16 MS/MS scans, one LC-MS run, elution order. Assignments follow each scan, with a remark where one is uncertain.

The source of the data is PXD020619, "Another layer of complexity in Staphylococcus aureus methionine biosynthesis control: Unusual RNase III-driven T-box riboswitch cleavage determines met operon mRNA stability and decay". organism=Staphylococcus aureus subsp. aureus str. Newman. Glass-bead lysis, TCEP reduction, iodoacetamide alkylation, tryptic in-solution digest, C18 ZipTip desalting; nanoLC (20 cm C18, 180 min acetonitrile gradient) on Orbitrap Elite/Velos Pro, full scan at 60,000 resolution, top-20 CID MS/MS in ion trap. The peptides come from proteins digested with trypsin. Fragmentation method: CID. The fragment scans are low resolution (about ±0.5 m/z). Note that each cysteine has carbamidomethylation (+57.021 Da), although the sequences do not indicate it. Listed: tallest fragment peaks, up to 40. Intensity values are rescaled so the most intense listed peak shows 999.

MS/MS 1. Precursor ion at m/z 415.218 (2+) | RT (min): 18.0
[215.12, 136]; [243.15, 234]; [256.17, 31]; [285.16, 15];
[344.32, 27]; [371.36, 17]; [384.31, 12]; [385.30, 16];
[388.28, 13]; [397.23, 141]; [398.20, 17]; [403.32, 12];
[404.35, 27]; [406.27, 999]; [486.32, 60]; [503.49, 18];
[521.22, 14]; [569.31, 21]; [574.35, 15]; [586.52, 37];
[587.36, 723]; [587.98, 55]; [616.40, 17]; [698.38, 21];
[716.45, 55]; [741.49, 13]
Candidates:
* IETTEAR[+10.0083] (0.99)
Mods: a heavy SILAC label on R7
Backbone bonds with an ion: 5 of 6
Organism: Staphylococcus aureus
Measured neutral mass: 828.421 Da
Interpreted peaks: 215.12: a2; 243.15: b2; 256.17: y2; 344.32: b3; 385.30: y3; 406.27: p-H2O++; 486.32: y4; 569.31: y5-H2O; 574.35: b5; 587.36: y5; 698.38: y6-H2O; 716.45: y6

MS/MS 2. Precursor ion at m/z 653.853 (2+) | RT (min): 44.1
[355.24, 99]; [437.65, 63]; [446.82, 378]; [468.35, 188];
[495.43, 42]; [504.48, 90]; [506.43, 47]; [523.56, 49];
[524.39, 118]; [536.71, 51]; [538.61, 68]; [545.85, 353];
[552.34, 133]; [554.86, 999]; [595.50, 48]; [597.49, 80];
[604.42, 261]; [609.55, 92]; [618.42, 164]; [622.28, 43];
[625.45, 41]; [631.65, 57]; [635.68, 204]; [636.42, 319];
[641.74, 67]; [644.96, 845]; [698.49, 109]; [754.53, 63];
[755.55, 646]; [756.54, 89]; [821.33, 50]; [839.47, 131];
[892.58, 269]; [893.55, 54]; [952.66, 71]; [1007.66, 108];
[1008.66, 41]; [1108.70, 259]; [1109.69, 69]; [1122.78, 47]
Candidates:
* VVTDHGTEIGIR[+10.0083] (0.99)
Mods: a heavy SILAC label on R12
Backbone bonds with an ion: 10 of 11
Organism: Staphylococcus aureus
Measured neutral mass: 1305.691 Da
Interpreted peaks: 355.24: y3; 446.82: y8++; 468.35: y4; 495.43: y9-H2O++; 504.48: y9++; 524.39: a5; 545.85: y10-H2O++; 552.34: b5; 554.86: y10++; 595.50: y11-H2O++; 597.49: y5; 604.42: y11++; 609.55: b6; 644.96: p-H2O++; 698.49: y6; 755.55: y7; 756.54: y7 isotope; 821.33: b8-H2O; 839.47: b8; 892.58: y8; 893.55: y8 isotope; 952.66: b9; 1007.66: y9; 1008.66: y9 isotope; 1108.70: y10; 1109.69: y10 isotope; 1122.78: b11

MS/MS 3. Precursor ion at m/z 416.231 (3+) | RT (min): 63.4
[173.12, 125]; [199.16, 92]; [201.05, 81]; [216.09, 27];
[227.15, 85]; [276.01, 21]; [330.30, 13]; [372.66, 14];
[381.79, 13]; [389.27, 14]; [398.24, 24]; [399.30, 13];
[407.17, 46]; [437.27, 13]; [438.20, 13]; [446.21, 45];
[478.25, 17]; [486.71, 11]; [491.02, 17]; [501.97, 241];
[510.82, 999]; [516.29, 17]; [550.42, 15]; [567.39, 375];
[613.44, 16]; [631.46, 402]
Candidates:
* ILEELVHNNR[+10.0083] (0.99)
Mods: a heavy SILAC label on R10
Backbone bonds with an ion: 4 of 9
Organism: Staphylococcus aureus
Measured neutral mass: 1245.671 Da
Interpreted peaks: 199.16: a2; 227.15: b2; 276.01: y4++; 446.21: y7++; 501.97: y8-H2O++; 510.82: y8++; 567.39: y9++

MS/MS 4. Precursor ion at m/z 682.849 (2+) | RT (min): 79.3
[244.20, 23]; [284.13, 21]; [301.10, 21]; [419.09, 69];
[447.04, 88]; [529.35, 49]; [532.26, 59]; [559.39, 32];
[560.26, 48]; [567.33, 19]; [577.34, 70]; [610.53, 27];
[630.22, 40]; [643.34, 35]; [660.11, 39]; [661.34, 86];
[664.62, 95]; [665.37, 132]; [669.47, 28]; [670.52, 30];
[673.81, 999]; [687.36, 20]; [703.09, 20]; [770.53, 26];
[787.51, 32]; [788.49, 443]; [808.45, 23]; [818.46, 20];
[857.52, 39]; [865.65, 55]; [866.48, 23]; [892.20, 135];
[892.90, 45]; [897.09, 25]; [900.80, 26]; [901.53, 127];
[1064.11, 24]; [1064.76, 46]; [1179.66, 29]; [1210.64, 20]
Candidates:
* QGDYITGTFQVK[+8.0142] (0.99)
Mods: a heavy SILAC label on K12
Backbone bonds with an ion: 7 of 11
Measured neutral mass: 1363.683 Da
Interpreted peaks: 284.13: b3-NH3; 301.10: b3; 447.04: b4-NH3; 529.35: y4; 559.39: b5-H2O; 560.26: b5-NH3; 577.34: b5; 661.34: b6-NH3; 669.47: y6-H2O; 673.81: p-H2O++; 687.36: y6; 770.53: y7-H2O; 788.49: y7; 808.45: a8; 818.46: b8-H2O; 901.53: y8; 1064.76: y9; 1179.66: y10; 1210.64: b11

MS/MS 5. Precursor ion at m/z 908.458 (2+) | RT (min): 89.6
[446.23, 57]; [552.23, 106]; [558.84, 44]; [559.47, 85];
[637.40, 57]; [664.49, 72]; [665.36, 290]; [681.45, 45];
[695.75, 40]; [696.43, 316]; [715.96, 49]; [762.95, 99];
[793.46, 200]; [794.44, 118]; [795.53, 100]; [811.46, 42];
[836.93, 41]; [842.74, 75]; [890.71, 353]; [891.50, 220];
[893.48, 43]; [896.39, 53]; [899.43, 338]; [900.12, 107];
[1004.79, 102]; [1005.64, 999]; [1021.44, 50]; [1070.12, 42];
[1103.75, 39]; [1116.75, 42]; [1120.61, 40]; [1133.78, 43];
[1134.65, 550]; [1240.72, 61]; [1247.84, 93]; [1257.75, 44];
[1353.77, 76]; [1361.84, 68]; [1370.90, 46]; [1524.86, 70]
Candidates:
* QYYNIEPLVHITCR[+10.0083] (0.99)
Mods: a heavy SILAC label on R14
Backbone bonds with an ion: 9 of 13
Organism: Staphylococcus aureus
Measured neutral mass: 1814.901 Da
Interpreted peaks: 446.23: y3; 552.23: b4-NH3; 558.84: y9-H2O++; 559.47: y4; 664.49: b5-H2O; 665.36: b5-NH3; 681.45: y11++; 696.43: y5; 762.95: y12++; 793.46: b6-H2O; 795.53: y6; 811.46: b6; 899.43: p-H2O++; 1005.64: y8; 1021.44: b8; 1103.75: b9-NH3; 1116.75: y9-H2O; 1120.61: b9; 1134.65: y9; 1240.72: b10-NH3; 1247.84: y10; 1257.75: b10; 1353.77: b11-NH3; 1361.84: y11; 1370.90: b11; 1524.86: y12

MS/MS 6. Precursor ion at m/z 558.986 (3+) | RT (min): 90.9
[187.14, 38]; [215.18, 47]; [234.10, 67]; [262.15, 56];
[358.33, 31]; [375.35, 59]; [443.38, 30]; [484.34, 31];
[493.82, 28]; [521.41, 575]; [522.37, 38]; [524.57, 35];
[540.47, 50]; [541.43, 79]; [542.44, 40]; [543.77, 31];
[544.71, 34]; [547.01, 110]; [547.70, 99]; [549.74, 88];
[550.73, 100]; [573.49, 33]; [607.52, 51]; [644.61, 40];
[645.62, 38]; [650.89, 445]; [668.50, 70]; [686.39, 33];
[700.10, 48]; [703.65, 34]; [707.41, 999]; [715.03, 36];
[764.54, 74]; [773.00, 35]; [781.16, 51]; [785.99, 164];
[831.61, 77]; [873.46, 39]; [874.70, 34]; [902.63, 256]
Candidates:
* NFISLLDEPNVAAK[+8.0142]K[+8.0142] (0.80)
Measured neutral mass: 1673.936 Da
Interpreted peaks: 234.10: a2; 262.15: b2; 375.35: b3; 521.41: y14+++; 550.73: y10++; 607.52: y11++; 650.89: y12++; 707.41: y13++; 781.16: y14++

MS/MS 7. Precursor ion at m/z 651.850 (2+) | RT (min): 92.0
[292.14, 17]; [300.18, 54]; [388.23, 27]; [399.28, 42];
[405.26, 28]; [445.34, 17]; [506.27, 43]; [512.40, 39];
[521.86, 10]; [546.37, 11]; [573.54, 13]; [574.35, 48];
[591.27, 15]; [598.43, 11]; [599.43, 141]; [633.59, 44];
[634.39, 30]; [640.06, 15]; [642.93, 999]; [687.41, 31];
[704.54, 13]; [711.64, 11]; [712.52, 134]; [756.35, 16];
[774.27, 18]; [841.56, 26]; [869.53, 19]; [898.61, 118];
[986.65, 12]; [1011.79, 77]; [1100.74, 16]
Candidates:
* QYLGELSLVDR[+10.0083] (0.99)
Mods: a heavy SILAC label on R11
Backbone bonds with an ion: 8 of 10
Organism: Staphylococcus aureus
Measured neutral mass: 1301.685 Da
Interpreted peaks: 300.18: y2; 388.23: b3-NH3; 399.28: y3; 405.26: b3; 445.34: b4-NH3; 506.27: y9++; 512.40: y4; 574.35: b5-NH3; 599.43: y5; 642.93: p-H2O++; 687.41: b6-NH3; 712.52: y6; 841.56: y7; 898.61: y8; 986.65: b9-NH3; 1011.79: y9

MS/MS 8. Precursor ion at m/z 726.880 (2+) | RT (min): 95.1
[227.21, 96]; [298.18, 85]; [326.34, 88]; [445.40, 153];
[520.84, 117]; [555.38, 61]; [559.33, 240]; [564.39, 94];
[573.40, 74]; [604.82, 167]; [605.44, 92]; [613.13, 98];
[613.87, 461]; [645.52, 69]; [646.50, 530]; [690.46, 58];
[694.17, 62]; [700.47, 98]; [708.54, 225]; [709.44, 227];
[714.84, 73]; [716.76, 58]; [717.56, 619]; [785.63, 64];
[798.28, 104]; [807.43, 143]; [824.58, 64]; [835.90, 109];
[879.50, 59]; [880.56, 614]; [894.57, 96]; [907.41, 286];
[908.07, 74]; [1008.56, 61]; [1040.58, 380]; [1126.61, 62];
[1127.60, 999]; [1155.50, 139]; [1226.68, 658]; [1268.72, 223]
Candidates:
* LIVSCYASNFIR[+10.0083] (0.99)
Mods: a heavy SILAC label on R12
Backbone bonds with an ion: 10 of 11
Organism: Staphylococcus aureus
Measured neutral mass: 1451.745 Da
Interpreted peaks: 227.21: b2; 298.18: y2; 326.34: b3; 445.40: y3; 520.84: y8++; 555.38: b5-H2O; 559.33: y4; 564.39: y9++; 573.40: b5; 613.87: y10++; 646.50: y5; 700.47: y6-NH3; 717.56: y6; 807.43: b7; 880.56: y7; 894.57: b8; 1008.56: b9; 1040.58: y8; 1127.60: y9; 1155.50: b10; 1226.68: y10; 1268.72: b11

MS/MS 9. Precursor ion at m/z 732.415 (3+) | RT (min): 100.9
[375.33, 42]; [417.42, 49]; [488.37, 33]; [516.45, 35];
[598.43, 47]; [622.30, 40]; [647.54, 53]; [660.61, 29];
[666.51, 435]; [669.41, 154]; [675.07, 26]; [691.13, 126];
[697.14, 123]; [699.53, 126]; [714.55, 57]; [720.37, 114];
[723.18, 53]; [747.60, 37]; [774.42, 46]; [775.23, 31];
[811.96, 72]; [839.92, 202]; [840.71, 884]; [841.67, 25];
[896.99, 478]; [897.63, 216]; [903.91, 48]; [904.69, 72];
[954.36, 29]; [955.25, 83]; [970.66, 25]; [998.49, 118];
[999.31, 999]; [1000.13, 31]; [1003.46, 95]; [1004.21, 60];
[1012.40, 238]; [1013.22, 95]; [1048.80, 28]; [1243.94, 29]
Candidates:
* VVGFIGELHPILAADNDLK[+8.0142]R[+10.0083] (0.90)
Mods: a heavy SILAC label on K19 and a heavy SILAC label on R20
Backbone bonds with an ion: 9 of 19
Organism: Staphylococcus aureus
Measured neutral mass: 2194.223 Da
Interpreted peaks: 375.33: a4; 488.37: a5; 622.30: y11++; 647.54: y17+++; 666.51: y18+++; 691.13: y12++; 699.53: y19+++; 747.60: y13++; 811.96: y14++; 840.71: y15++; 896.99: y16++; 970.66: y17++; 999.31: y18++; 1048.80: y19++

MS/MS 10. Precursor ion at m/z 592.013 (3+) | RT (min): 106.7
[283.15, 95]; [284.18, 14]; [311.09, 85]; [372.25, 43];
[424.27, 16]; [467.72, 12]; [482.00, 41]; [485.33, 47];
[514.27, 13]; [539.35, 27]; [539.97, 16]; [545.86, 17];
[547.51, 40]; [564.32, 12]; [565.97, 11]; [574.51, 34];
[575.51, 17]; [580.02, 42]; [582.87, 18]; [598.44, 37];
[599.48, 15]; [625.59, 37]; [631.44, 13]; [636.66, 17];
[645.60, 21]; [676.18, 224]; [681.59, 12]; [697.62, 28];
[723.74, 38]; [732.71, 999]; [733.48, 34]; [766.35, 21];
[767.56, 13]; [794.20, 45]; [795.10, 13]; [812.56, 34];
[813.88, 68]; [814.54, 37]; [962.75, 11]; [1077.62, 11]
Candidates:
* FYLTRPAIDVIIPGAK (0.99)
Mods: none
Backbone bonds with an ion: 10 of 15
Organism: Staphylococcus aureus
Measured neutral mass: 1773.017 Da
Interpreted peaks: 283.15: a2; 311.09: b2; 372.25: y4; 424.27: b3; 482.00: b8++; 485.33: y5; 539.35: b9++; 547.51: y11++; 580.02: b10-H2O++; 598.44: y6; 599.48: y6 isotope; 625.59: y12++; 645.60: b11++; 676.18: y13++; 697.62: y7; 732.71: y14++; 812.56: y8; 813.88: y15++; 1077.62: b9

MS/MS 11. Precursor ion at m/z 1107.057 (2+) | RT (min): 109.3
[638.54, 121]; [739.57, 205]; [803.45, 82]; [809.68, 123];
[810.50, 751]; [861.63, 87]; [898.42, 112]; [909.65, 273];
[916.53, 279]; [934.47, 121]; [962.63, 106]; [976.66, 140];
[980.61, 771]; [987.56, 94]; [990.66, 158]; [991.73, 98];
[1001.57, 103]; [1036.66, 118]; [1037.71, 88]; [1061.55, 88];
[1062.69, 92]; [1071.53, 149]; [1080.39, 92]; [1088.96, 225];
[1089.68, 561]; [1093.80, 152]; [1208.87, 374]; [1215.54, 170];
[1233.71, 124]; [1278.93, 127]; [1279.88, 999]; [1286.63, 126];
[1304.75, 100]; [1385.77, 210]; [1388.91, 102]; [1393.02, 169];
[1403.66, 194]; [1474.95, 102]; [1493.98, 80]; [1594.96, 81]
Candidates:
* SGETEDTTIADIAVATNAGQIK[+8.0142] (0.99)
Mods: a heavy SILAC label on K22
Backbone bonds with an ion: 11 of 21
Organism: Staphylococcus aureus
Measured neutral mass: 2212.099 Da
Interpreted peaks: 638.54: y6; 739.57: y7; 803.45: b8-H2O; 810.50: y8; 909.65: y9; 916.53: b9-H2O; 934.47: b9; 980.61: y10; 987.56: b10-H2O; 1093.80: y11; 1208.87: y12; 1233.71: b12; 1279.88: y13; 1286.63: b13-H2O; 1304.75: b13; 1385.77: b14-H2O; 1393.02: y14; 1403.66: b14; 1474.95: b15; 1493.98: y15; 1594.96: y16

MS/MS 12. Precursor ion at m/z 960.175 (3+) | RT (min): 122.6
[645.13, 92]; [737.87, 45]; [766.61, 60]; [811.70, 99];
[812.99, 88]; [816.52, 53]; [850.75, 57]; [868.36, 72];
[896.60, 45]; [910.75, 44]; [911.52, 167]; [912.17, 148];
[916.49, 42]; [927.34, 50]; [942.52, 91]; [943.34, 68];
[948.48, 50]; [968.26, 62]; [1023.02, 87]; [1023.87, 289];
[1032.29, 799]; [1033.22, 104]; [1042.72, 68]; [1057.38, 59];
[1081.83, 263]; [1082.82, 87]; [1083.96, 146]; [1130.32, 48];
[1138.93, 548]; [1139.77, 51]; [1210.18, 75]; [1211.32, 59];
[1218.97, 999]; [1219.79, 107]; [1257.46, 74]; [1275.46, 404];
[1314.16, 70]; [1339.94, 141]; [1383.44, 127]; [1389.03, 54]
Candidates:
* ISELCNVQISIFSVGPDR[+10.0083]EQTNLLK[+8.0142] (0.99)
Mods: a heavy SILAC label on R18 and a heavy SILAC label on K25
Backbone bonds with an ion: 11 of 24
Organism: Staphylococcus aureus
Measured neutral mass: 2877.503 Da
Interpreted peaks: 645.13: y11++; 811.70: y14++; 812.99: y21+++; 816.52: b7; 911.52: y16++; 927.34: b8-NH3; 968.26: y17++; 1023.02: y18-H2O++; 1032.29: y18++; 1057.38: b9; 1081.83: y19++; 1138.93: y20++; 1218.97: y21++; 1257.46: b11; 1275.46: y22++; 1339.94: y23++; 1383.44: y24++

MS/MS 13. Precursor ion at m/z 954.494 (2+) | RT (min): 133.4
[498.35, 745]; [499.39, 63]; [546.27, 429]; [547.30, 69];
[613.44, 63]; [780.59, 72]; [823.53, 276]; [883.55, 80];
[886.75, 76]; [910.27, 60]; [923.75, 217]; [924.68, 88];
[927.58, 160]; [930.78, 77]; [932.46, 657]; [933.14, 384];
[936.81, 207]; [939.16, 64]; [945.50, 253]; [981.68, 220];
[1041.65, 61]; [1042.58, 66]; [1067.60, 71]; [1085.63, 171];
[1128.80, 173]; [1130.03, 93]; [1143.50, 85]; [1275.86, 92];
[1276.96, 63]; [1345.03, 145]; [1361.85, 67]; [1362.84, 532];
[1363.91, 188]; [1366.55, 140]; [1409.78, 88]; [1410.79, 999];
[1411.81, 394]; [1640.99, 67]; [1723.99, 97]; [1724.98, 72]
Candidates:
* TR[+10.0083]YDSFFGTPLDSLLR[+10.0083] (0.99)
Mods: a heavy SILAC label on R2 and a heavy SILAC label on R16
Backbone bonds with an ion: 10 of 15
Organism: Staphylococcus aureus
Measured neutral mass: 1906.973 Da
Interpreted peaks: 498.35: y4; 499.39: y4 isotope; 546.27: b4; 547.30: b4 isotope; 613.44: y5; 780.59: b6; 823.53: y7; 924.68: y8; 927.58: b7; 945.50: p-H2O++; 981.68: y9; 1067.60: b9-H2O; 1085.63: b9; 1128.80: y10; 1275.86: y11; 1276.96: y11 isotope; 1362.84: y12; 1363.91: y12 isotope; 1410.79: b12; 1411.81: b12 isotope; 1640.99: y14; 1723.99: b15; 1724.98: b15 isotope

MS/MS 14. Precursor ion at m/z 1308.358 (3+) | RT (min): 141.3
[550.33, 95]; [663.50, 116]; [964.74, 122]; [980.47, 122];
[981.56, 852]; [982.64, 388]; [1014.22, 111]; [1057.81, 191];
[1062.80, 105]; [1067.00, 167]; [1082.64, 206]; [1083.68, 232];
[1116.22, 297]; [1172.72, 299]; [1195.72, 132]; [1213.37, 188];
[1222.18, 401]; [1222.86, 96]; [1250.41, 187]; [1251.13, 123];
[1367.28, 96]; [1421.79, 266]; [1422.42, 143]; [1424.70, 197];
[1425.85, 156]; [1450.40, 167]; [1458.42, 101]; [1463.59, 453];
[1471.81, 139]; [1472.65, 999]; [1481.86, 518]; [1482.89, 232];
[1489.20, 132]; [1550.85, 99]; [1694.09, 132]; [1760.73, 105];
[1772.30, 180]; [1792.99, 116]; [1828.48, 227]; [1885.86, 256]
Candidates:
* VLSHILGVELPNPSMIDESVVIVGNDLTPSDTAQLNK[+8.0142] (0.90)
Mods: a heavy SILAC label on K37
Backbone bonds with an ion: 9 of 36
Measured neutral mass: 3922.052 Da
Interpreted peaks: 550.33: b5; 663.50: b6; 981.56: y9; 982.64: y9 isotope; 1082.64: y10; 1195.72: y11; 1250.41: b24++; 1424.70: y13; 1425.85: y13 isotope; 1471.81: b28++; 1481.86: y14; 1482.89: y14 isotope; 1694.09: y16; 1792.99: y17

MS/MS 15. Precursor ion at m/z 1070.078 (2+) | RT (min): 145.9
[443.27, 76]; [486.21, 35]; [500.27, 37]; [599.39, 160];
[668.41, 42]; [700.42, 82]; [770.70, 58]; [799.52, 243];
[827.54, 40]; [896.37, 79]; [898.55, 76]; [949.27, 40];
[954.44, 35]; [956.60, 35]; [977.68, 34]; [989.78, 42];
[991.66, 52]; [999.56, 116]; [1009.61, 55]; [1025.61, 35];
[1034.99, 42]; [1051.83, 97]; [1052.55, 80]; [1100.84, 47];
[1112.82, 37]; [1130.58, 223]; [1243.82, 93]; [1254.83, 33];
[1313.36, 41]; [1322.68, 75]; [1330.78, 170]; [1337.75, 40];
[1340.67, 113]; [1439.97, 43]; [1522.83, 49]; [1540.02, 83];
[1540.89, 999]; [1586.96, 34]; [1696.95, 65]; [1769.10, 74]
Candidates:
* GVDVDIPLSIMTVVTGVSGSGK[+8.0142] (0.99)
Mods: a heavy SILAC label on K22
Backbone bonds with an ion: 11 of 21
Organism: Staphylococcus aureus
Measured neutral mass: 2138.141 Da
Interpreted peaks: 443.27: y5; 486.21: b5; 500.27: y11++; 599.39: y7 or b6; 668.41: a7; 700.42: y8; 799.52: y9; 827.54: y17++; 896.37: b9; 898.55: y10; 991.66: b10-H2O; 999.56: y11; 1009.61: b10; 1130.58: y12; 1243.82: y13; 1322.68: b13-H2O; 1330.78: y14; 1340.67: b13; 1439.97: b14; 1540.89: y16; 1696.95: b17; 1769.10: y18

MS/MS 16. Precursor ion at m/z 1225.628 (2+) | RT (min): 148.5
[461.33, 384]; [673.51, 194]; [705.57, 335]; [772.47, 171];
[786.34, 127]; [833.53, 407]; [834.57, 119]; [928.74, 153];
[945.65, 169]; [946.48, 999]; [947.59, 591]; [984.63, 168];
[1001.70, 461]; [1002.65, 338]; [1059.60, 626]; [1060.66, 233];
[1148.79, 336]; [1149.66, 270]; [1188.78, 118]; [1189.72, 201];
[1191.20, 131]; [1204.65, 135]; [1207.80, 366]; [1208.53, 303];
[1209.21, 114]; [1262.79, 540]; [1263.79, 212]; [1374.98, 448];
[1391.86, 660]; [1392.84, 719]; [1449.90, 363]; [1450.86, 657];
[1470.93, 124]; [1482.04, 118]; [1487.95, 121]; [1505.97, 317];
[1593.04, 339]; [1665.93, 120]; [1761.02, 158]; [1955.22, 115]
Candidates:
* [+26.0157]-VSFTDEQLIENFNTLQDVLAK (0.85)
Mods: an acetaldehyde adduct on the N-terminus
Backbone bonds with an ion: 9 of 20
Organism: Staphylococcus aureus
Measured neutral mass: 2449.241 Da
Interpreted peaks: 461.33: b4; 673.51: y6; 705.57: b6; 833.53: b7; 834.57: b7 isotope; 946.48: b8; 947.59: b8 isotope; 984.63: y9-NH3; 1001.70: y9; 1002.65: y9 isotope; 1059.60: b9; 1060.66: b9 isotope; 1148.79: y10; 1149.66: y10 isotope; 1188.78: b10; 1262.79: y11; 1263.79: y11 isotope; 1391.86: y12; 1392.84: y12 isotope; 1449.90: b12; 1487.95: y13-NH3; 1761.02: b15-NH3